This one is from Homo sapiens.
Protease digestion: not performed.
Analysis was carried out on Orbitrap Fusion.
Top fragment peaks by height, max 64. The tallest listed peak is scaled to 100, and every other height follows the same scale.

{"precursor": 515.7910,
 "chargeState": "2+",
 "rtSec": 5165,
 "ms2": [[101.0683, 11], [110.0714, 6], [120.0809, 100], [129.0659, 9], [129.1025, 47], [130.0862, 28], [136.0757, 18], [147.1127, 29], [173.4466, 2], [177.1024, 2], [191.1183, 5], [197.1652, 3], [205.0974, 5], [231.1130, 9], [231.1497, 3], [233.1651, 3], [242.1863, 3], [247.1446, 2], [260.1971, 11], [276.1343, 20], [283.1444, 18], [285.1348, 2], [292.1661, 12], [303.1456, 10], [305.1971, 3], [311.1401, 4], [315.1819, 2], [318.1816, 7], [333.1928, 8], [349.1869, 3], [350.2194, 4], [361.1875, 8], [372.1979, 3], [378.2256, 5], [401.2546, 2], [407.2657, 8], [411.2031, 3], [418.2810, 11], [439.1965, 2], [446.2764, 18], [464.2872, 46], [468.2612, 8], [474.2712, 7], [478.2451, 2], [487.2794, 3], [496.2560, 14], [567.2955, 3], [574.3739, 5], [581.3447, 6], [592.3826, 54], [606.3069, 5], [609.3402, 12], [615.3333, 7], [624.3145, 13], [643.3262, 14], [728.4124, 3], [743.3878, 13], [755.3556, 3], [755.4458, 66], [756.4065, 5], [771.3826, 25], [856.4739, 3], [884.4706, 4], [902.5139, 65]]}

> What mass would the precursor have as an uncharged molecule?
Result 1029.567 Da; calc: (m/z − 1.00728) × 2.

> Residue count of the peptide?
The peptide is 9 residues long.

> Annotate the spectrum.
147.1127  y1
260.1971  y2
407.2657  y3
464.2872  y4
592.3826  y5
755.4458  y6
378.2256  y6(2+)
902.5139  y7
487.2794  y8(2+)
129.0659  b2
276.1343  b3
439.1965  b4
567.2955  b5
624.3145  b6
771.3826  b7
884.4706  b8
129.1025  y1-H2O
130.0862  y1-NH3
242.1863  y2-H2O
446.2764  y4-H2O
606.3069  b6-H2O
411.2031  a4
743.3878  a7
856.4739  a8
177.1024  internal GF-CO
205.0974  internal GF
283.1444  internal FY-CO
292.1661  internal YK
311.1401  internal FY
318.1816  internal GFI
333.1928  internal KGF
349.1869  internal YKG
496.2560  internal FYKG
120.0809  F immonium
136.0757  Y immonium

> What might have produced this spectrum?
GAFYKGFIK
P(correct): 99%

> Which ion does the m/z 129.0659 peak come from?
m/z 129.0659: b2, the first 2 residues (GA), charge 1+.

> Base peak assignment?
The peak at m/z 120.0809 is assigned to F immonium, which represents the immonium ion of phenylalanine.

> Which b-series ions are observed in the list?
b2, b3, b4, b5, b6, b7 and b8.